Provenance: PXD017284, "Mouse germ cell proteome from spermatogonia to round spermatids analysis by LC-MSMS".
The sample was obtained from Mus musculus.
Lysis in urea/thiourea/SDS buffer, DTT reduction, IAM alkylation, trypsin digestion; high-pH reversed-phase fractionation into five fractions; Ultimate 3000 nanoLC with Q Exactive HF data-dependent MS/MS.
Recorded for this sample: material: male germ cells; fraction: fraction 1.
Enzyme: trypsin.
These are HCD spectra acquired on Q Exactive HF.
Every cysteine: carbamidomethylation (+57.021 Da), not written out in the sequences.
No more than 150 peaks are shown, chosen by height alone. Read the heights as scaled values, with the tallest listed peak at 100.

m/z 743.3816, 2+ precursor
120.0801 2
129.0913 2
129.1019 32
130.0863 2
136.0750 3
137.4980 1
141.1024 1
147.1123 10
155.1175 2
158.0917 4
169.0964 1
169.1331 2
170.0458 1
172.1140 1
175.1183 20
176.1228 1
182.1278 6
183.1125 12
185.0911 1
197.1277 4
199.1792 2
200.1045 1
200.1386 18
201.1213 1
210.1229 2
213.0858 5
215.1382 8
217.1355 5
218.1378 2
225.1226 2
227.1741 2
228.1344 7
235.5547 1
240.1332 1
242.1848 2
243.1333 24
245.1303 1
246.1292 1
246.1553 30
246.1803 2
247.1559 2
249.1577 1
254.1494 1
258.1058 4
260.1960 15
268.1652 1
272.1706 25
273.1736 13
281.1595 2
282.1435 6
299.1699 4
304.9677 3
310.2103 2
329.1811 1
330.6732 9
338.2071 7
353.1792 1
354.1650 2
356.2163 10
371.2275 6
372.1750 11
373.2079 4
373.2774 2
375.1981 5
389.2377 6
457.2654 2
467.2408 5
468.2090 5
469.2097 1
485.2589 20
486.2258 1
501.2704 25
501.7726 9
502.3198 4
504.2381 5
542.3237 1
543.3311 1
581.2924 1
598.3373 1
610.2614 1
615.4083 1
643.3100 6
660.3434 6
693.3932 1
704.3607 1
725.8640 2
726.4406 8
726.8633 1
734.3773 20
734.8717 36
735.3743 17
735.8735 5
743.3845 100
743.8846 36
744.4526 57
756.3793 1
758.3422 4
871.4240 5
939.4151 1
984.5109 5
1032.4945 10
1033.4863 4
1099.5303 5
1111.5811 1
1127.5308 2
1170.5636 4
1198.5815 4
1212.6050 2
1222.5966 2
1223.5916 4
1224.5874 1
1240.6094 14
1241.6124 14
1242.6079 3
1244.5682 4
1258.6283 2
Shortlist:
#1 QVAADLLDREEAR: firm
Modifications: none; Formula: C61H104N20O23; Calculated monoisotopic mass: 1484.7583 Da; Precursor mass error: -6.5 ppm; Backbone bonds with an ion: 8 of 12; Source protein: Protein FRA10AC1 homolog (Fra10ac1, Q8BP78); Residues the ladder does not order: Q1-V2, A4-D5, L6-D8
Fragment matches: 158.0917 y1-NH3 | 175.1183 y1 | 176.1228 y1 isotope | 199.1792 LL-CO internal | 200.1386 a2 | 210.1229 b2-H2O | 227.1741 LL internal | 228.1344 b2 | 246.1553 y2 | 247.1559 y2 isotope | 258.1058 AAD internal | 281.1595 b3-H2O | 282.1435 b3-NH3 | 299.1699 b3 | 353.1792 b4-NH3 | 375.1981 y3 | 468.2090 b5-NH3 | 469.2097 b5-NH3 isotope | 486.2258 y4-H2O | 501.2704 y8++ | 501.7726 y8++ isotope | 504.2381 y4 | 581.2924 b6-NH3 | 643.3100 y5-NH3 | 660.3434 y5 | 693.3932 b7-H2O | 734.3773 precursor-H2O++ | 734.8717 precursor-NH3++ | 735.3743 precursor-NH3++ isotope | 735.8735 precursor-NH3++ 2nd isotope | 743.3845 precursor++ | 743.8846 precursor++ isotope | 758.3422 y6-NH3 | 871.4240 y7-NH3 | 984.5109 y8-NH3 | 1099.5303 y9-NH3 | 1111.5811 b10 | 1170.5636 y10-NH3 | 1222.5966 b11-H2O | 1223.5916 b11-NH3 | 1224.5874 b11-NH3 isotope | 1240.6094 b11 | 1241.6124 y11-NH3 | 1242.6079 y11-NH3 isotope | 1258.6283 y11